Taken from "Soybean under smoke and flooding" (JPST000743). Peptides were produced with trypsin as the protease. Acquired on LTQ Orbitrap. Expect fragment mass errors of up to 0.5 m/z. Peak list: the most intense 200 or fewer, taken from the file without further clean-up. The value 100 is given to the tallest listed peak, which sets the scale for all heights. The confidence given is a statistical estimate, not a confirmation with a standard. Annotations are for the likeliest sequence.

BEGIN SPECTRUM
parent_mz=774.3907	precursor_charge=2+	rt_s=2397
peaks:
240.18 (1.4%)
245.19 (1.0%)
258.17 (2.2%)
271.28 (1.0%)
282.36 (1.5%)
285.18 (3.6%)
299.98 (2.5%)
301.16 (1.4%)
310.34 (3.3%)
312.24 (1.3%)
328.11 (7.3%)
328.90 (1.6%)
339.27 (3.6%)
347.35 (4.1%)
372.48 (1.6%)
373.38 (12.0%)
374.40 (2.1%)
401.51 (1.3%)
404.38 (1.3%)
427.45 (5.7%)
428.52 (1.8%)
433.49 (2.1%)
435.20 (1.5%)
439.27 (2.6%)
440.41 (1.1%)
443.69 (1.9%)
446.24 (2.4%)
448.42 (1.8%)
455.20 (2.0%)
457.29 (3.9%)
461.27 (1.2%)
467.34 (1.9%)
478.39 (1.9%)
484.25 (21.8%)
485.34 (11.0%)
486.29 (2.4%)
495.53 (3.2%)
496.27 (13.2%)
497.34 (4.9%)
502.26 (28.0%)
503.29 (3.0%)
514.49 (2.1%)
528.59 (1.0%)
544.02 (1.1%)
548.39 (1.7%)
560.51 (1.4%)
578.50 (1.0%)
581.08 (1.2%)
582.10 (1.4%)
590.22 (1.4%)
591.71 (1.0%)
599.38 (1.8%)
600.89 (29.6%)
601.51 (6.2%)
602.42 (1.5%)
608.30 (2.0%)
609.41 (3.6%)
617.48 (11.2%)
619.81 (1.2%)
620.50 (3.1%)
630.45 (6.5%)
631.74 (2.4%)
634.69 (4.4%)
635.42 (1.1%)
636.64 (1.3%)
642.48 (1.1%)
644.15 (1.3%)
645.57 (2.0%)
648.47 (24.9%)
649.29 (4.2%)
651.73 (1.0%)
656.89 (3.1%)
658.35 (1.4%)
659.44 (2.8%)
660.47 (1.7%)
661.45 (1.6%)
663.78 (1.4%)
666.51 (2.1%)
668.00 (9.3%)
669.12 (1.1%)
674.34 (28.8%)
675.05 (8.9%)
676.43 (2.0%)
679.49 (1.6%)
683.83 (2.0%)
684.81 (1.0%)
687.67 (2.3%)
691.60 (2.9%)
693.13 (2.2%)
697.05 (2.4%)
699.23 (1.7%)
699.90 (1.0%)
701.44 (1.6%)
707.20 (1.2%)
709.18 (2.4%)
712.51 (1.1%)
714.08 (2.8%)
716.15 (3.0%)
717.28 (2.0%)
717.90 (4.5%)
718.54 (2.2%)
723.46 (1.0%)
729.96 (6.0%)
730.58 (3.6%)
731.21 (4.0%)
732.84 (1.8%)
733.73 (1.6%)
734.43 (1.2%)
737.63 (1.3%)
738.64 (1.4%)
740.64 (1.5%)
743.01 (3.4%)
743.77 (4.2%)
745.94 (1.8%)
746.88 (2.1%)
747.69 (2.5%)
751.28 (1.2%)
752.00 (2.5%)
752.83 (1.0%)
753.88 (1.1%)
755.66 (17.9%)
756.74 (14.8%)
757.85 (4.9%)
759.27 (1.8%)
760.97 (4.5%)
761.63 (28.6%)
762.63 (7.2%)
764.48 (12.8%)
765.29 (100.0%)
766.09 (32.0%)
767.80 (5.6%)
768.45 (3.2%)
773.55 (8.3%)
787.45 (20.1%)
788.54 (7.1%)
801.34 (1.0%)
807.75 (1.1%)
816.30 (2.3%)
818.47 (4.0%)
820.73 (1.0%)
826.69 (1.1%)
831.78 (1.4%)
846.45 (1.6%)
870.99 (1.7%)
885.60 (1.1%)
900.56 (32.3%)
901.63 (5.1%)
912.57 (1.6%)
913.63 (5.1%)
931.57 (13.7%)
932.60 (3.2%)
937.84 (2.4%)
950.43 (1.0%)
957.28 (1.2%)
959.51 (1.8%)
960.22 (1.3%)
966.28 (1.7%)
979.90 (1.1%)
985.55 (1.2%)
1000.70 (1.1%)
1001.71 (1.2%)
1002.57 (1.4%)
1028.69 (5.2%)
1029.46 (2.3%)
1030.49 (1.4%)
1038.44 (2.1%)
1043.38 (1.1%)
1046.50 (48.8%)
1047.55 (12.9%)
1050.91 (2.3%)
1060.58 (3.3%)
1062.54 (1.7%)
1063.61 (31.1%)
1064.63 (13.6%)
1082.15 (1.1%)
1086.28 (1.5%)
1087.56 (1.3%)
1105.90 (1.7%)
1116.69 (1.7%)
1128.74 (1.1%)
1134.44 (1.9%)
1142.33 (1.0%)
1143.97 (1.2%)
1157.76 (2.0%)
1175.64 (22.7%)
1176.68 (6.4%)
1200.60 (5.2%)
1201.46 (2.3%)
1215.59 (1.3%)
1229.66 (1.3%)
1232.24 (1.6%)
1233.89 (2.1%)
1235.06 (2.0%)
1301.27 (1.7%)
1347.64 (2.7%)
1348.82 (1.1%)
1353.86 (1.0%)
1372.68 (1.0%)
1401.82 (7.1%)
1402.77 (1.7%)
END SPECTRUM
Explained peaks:
765.29,p-H2O++
1046.50,b9+
900.56,y8+
1063.61,y9+
600.89,y10++
674.34,y11++
761.63,b6+
502.26,y4+
648.47,b5+
1175.64,b10+
484.25,y4-H2O+
787.45,y7+
931.57,b8+
1064.63,y9+ iso1
1047.55,b9+ iso1
373.38,y3+
617.48,y5+
762.63,b6+ iso1
788.54,y7+ iso1
1401.82,b12+
630.45,b5-H2O+
1176.68,b10+ iso1
1200.60,y10+
1028.69,b9-H2O+
913.63,b8-H2O+
901.63,y8+ iso1
649.29,b5+ iso1
818.47,b7+
457.29,a4+
932.60,b8+ iso1
503.29,y4+ iso1
1347.64,y11+
1201.46,y10+ iso1
374.40,y3+ iso1
1402.77,b12+ iso1
1348.82,y11+ iso1
Proposed peptide: LSFHYIGLDEPEK
ID confidence: 0.99
Modified residues: none | Molecular formula: C72H106N16O22 | Calculated monoisotopic mass: 1546.7668 Da | Precursor error: +0.1 ppm | Share of listed intensity explained: 56% | Cleavages seen: 10 of 12 | Measured neutral mass: 1546.767 Da | Residues whose order the peaks leave open: L1-S2, P11-E12